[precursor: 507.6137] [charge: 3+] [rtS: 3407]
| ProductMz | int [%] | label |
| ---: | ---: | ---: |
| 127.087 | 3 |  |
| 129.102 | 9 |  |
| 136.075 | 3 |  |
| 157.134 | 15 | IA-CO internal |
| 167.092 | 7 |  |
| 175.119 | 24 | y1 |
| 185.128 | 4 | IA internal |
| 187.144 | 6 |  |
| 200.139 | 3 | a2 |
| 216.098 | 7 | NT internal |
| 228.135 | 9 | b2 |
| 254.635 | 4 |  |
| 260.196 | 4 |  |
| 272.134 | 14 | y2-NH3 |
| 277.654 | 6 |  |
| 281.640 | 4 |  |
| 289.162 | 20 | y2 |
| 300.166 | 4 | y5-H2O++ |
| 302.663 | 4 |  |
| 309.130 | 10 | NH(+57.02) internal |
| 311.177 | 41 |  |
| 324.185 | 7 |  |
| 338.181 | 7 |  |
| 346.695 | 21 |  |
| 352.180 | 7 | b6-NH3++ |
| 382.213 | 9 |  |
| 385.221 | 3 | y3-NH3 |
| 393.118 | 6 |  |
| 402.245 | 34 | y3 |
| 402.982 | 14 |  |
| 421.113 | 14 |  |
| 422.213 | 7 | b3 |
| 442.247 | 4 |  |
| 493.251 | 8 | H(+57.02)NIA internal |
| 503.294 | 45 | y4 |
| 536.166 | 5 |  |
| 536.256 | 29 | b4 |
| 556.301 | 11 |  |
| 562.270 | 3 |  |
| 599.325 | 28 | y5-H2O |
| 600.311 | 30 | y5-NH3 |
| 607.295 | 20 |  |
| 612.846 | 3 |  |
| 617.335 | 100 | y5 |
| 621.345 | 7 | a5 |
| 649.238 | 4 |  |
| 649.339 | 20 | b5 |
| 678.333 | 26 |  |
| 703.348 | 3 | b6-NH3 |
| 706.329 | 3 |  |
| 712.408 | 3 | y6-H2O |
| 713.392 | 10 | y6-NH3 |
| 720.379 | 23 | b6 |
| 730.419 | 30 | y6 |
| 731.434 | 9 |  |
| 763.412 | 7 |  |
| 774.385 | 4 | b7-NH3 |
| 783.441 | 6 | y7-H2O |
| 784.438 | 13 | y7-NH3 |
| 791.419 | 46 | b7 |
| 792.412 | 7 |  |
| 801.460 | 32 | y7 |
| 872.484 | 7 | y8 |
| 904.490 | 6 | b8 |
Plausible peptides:
1) INH(+57.02)NIAALNTLNR: fairly confident, 90%
Formula: C64H109N23O20
Matched intensity: 69%
Organism: Bacillus subtilis
Measured neutral mass: 1519.819 Da

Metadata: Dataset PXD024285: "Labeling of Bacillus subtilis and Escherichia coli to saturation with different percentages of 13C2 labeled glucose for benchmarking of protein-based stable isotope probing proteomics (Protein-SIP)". Species listed for the study: Escherichia coli and Bacillus subtilis subsp. subtilis 6051-HGW. Benchmark for protein-based stable isotope probing: Escherichia coli and Bacillus subtilis pure cultures were grown to saturation labeling with glucose in which 0 to 10% was replaced by single-carbon labeled 13C2 glucose (eight levels, triplicate cultures). Proteomes were measured to test algorithms estimating 13C content of peptides. Experimental condition: strain: ATCC 6051; material: cells; medium: Bacillus minimal medium with glucose; treatment: glucose-2-13C labeling; dose: 0% 13C2 glucose (natural abundance). Enzymatic digestion was performed using trypsin. Instrument used: Q Exactive Plus. Fragmentation used: HCD.